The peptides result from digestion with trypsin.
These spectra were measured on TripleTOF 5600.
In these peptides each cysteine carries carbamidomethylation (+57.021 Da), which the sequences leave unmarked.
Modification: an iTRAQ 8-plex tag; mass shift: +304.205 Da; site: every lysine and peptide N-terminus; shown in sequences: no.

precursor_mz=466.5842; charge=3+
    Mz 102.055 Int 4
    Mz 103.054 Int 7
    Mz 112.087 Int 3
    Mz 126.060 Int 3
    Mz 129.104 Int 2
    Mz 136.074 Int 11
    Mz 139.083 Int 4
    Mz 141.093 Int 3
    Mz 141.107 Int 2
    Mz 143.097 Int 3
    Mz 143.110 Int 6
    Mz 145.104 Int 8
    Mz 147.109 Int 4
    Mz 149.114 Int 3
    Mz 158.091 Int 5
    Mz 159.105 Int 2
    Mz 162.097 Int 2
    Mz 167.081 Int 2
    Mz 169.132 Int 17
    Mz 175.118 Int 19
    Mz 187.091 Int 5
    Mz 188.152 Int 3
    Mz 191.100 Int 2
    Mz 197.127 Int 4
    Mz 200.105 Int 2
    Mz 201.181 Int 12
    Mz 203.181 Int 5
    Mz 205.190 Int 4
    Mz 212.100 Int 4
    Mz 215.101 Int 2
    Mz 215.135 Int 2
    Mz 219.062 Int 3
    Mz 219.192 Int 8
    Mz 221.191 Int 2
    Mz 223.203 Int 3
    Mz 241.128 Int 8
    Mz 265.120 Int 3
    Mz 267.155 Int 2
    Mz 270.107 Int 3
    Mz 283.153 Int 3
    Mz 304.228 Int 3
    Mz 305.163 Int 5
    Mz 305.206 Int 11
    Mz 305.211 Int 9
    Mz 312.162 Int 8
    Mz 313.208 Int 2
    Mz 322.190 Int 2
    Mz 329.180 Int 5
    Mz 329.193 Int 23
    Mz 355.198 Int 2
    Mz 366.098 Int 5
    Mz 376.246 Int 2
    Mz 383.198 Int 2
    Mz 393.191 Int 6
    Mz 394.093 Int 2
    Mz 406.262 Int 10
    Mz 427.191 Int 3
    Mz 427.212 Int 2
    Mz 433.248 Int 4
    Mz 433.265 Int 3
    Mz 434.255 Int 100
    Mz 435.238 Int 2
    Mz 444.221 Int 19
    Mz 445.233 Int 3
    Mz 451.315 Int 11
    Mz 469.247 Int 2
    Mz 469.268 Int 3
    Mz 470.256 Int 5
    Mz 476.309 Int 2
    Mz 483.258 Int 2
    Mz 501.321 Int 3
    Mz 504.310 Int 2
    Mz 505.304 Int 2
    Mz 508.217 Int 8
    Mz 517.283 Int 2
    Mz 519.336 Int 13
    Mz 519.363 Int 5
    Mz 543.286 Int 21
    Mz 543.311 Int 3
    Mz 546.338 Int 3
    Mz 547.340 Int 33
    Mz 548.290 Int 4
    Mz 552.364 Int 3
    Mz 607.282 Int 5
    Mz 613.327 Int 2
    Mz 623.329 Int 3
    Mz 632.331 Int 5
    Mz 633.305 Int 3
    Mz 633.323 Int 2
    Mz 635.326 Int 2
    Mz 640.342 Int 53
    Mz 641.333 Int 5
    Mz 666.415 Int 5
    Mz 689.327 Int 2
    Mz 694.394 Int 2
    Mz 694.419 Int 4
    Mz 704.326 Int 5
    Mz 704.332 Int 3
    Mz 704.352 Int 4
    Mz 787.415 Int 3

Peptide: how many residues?
It contains 9 residues.

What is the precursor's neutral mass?
1396.731 Da, obtained as 3 × (m/z − 1.00728).

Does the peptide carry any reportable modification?
Yes, the peptide is modified: oxidation on M8.

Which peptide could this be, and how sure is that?
ELFPVDAM(+15.99)R (prob. 0.99)

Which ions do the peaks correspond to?
175.12 [y1] | 393.19 [y3] | 508.22 [y4] | 607.28 [y5] | 704.33 [y6] | 434.26 [b1] | 547.34 [b2] | 694.42 [b3] | 158.09 [y1-NH3] | 329.19 [y3-CH4SO] | 444.22 [y4-CH4SO] | 543.29 [y5-CH4SO] | 640.34 [y6-CH4SO] | 406.26 [a1] | 519.34 [a2] | 666.42 [a3] | 102.06 [imm(E)] | 112.09 [imm(R-NH3)] | 305.21 [tag ion]

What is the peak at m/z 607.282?
m/z 607.282, ion y5, the last 5 residues (VDAMR), charge 1+.

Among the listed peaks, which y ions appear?
y1, y3, y4, y5 and y6.